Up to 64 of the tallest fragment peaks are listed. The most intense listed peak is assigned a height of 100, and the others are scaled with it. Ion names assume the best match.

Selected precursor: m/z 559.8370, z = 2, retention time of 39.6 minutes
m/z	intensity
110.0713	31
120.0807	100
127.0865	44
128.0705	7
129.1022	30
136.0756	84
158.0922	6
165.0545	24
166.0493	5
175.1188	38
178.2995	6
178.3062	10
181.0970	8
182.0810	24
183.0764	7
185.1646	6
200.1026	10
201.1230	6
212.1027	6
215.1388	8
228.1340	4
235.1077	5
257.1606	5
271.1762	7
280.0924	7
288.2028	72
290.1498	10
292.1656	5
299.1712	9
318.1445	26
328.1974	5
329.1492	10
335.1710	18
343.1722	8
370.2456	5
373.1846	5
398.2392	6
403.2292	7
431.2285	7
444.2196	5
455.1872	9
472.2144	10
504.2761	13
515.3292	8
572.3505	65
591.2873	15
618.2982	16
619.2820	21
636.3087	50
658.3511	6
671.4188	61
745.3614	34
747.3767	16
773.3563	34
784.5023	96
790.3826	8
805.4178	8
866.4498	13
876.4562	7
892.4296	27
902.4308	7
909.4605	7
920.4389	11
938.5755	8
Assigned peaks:
175.1188: y1 +R
515.3292: y5
572.3505: y6 +G
671.4188: y7 +V
784.5023: y8 +L
335.1710: b2 +YK[Carbamyl]
158.0922: y1-NH3
257.1606: y2-NH3
328.1974: y3-NH3
938.5755: y9-NH3
318.1445: b2-NH3
431.2285: b3-NH3
228.1340: internal GGL
299.1712: internal GGLA
136.0756: imm. Y
Sequences that fit:
1) YK[Carbamyl]LVGGLAVR: 80%
2) [Carbamyl]-YKLVGGLAVR: 10%
The peaks do not settle the modification site.

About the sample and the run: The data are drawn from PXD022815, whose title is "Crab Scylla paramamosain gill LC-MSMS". Organism: Scylla paramamosain. Proteolysis was carried out with trypsin. Instrument and fragmentation method: Orbitrap Fusion Lumos, HCD.